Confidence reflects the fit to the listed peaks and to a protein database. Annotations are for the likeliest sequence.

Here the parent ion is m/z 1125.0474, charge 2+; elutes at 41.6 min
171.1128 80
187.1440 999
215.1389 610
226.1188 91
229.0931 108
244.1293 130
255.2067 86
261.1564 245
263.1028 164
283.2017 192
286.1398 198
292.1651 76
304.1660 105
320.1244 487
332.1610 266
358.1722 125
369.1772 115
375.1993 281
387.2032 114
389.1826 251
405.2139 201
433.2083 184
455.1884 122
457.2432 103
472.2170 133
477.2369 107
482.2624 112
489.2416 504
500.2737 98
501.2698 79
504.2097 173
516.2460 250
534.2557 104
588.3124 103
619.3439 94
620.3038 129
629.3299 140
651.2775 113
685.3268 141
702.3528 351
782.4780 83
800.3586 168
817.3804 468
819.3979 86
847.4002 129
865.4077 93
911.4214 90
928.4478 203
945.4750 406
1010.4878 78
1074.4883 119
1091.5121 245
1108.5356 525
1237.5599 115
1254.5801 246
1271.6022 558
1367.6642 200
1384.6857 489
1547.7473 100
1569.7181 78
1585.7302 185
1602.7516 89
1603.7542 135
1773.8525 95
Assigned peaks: {"y2+ +NK": 261.1564, "y3+ +N": 375.1993, "y4+ +N": 489.2416, "y5+ +V": 588.3124, "y6+ +N": 702.3528, "y7+ +D": 817.3804, "y8+ +K": 945.4750, "y9+ +Y": 1108.5356, "y10+ +Y": 1271.6022, "y11+ +L": 1384.6857, "y12+ +W(diox)": 1602.7516, "b2+ +TL": 215.1389, "b4+ +FD": 477.2369, "b5+ +G": 534.2557, "b7+ +LW(diox)": 865.4077, "b12+": 1547.7473, "y2-NH3+": 244.1293, "y3-NH3+": 358.1722, "y4-NH3+": 472.2170, "y6-NH3+": 685.3268, "y7-NH3+": 800.3586, "y8-NH3+": 928.4478, "y9-NH3+": 1091.5121, "y10-NH3+": 1254.5801, "y11-NH3+": 1367.6642, "y12-NH3+": 1585.7302, "b5-H2O+": 516.2460, "b6-H2O+": 629.3299, "b7-H2O+": 847.4002, "a2+": 187.1440, "internal GL": 171.1128, "internal NN": 229.0931, "internal FD": 263.1028, "internal DGL": 286.1398, "internal YK": 292.1651, "internal LW(diox)-CO": 304.1660, "internal FDG": 320.1244, "internal LW(diox)": 332.1610, "internal GLW(diox)": 389.1826, "internal LFDG": 433.2083, "internal KDNV": 457.2432, "internal DGLW(diox)": 504.2097, "y12+ 13C": 1603.7542}
Hits: {"TLFDGLW(diox)LYYKDNVNNNK": "90%"}
Elemental formula: C103H149N25O32; Monoisotopic mass: 2248.0800 Da; Backbone bonds with an ion: 14 of 17; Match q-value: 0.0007; Organism: Flavobacterium johnsoniae; Observed mass: 2248.080 Da

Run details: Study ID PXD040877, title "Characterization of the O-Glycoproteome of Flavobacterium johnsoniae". Organism(s): Flavobacterium johnsoniae UW101. Conditions of this sample: strain: UW101; extract: SDS-PAGE gel bands, trypsin digest. Protease used: trypsin. Measured on Orbitrap Fusion Lumos.